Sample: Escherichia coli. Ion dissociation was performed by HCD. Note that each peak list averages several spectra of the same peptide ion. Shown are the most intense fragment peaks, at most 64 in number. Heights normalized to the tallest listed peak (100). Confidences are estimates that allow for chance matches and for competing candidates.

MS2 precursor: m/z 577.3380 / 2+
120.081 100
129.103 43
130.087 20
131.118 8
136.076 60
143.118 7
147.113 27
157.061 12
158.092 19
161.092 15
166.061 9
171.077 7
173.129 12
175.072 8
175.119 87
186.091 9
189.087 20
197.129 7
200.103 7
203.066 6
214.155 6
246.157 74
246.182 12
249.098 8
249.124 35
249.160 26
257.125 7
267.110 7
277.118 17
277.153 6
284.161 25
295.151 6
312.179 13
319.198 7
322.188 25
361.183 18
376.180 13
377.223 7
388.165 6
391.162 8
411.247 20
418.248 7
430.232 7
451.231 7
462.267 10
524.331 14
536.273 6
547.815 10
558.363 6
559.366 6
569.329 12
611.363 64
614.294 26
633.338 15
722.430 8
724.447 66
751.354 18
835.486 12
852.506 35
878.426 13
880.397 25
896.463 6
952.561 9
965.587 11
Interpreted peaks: {"y1-NH3": 158.092, "a2": 161.092, "b2-H2O": 171.077, "y1": 175.119, "b2": 189.087, "b3-H2O": 284.161, "y2-NH3": 295.151, "y2": 312.179, "y3": 411.247, "y7-NH3(2+)": 418.248, "b4": 430.232, "y4": 524.331, "y5": 611.363, "y6": 724.447, "y7-NH3": 835.486, "y7": 852.506, "y8": 965.587}
Top candidate: TSLQLSIVHR
Confidence in the match: 99%
Other contenders: -
Modifications: none | Monoisotopic mass: 1152.6615 Da | Bonds covered: 8 of 9 | Species: Escherichia coli | Order not shown by the fragments: T1-S2